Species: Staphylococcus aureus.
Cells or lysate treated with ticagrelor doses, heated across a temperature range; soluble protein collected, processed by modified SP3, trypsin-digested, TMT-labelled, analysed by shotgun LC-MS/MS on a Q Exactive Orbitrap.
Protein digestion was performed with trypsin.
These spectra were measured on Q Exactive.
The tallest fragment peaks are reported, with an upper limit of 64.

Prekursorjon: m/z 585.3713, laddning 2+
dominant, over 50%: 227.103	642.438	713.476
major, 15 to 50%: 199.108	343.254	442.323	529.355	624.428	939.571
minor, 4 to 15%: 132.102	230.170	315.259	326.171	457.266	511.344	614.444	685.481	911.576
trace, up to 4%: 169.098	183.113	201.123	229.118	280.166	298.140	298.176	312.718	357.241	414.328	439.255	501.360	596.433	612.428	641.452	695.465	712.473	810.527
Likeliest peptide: [TMT6plex]-IVSLAPEVL - 99%
Modified residues: a TMT 6/10/11-plex tag on the N-terminus; Chemical formula: C52[13C]4H97N10[15N]O15; Theoretical neutral mass: 1168.7270 Da; Matched intensity: 97%; Cleavages seen: 8 of 8; Measured neutral mass: 1168.728 Da
Assignments: 713.48 -> b5, 642.44 -> b4, 227.10 -> PE internal, 529.36 -> b3, 939.57 -> b7, 199.11 -> PE-CO internal, 442.32 -> b2, 343.25 -> b1, 624.43 -> b4-H2O, 614.44 -> a4, 326.17 -> PEV internal, 511.34 -> b3-H2O, 230.17 -> whole tag, 911.58 -> a7, 315.26 -> a1, 685.48 -> a5, 132.10 -> y1, 457.27 -> y4, 298.14 -> APE internal, 169.10 -> AP internal, 414.33 -> a2, 810.53 -> b6, 501.36 -> a3, 695.47 -> b5-H2O, 201.12 -> SL internal, 183.11 -> SL-H2O internal, 439.26 -> y4-H2O, 229.12 -> EV internal